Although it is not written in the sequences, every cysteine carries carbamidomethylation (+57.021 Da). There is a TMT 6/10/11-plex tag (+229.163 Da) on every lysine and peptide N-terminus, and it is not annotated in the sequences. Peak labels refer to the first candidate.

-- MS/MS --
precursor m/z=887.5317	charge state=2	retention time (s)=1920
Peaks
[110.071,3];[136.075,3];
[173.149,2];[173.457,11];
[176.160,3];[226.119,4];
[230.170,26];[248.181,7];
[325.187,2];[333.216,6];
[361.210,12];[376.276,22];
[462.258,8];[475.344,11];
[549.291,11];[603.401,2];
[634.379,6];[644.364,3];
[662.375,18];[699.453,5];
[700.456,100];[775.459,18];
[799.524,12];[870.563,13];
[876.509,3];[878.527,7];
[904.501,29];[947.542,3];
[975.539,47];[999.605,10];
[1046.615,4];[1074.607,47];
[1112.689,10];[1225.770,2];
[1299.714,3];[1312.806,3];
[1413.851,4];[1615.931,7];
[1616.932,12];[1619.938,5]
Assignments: y4 700.456 | b8 1074.607 | b7 975.539 | b6 904.501 | intact tag 230.170 | y1 376.276 | b5 775.459 | b4 662.375 | y6 870.563 | y5 799.524 | b1 361.210 | b3 549.291 | y2 475.344 | y8 1112.689 | y7 999.605 | b2 462.258 | precursor-H2O(2+) 878.527 | a1 333.216 | a4 634.379 | a8 1046.615 | y11 1413.851 | internal-PQ 226.119 | b4-H2O 644.364 | y10 1312.806 | a6 876.509 | a7 947.542 | b10 1299.714 | internal-VPQ 325.187 | y9 1225.770 | y3 603.401
Possible sequences:
1. MTSILEAVPQVK (99%)
Modifications: only the fixed ones | Molecular formula: C74[13C]8H142N16[15N]2O22S | Calculated monoisotopic mass: 1773.0476 Da | Error: +0.7 ppm | Matched intensity: 89% | Bond coverage: 11 of 11 | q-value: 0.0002 | Order not shown by the fragments: none

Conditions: organism=Homo sapiens. Experimental condition: material: sperm from semen; clinical group: normal. Proteins were subjected to digestion with trypsin. The mass spectrometer used was Orbitrap Fusion, with HCD as the fragmentation method.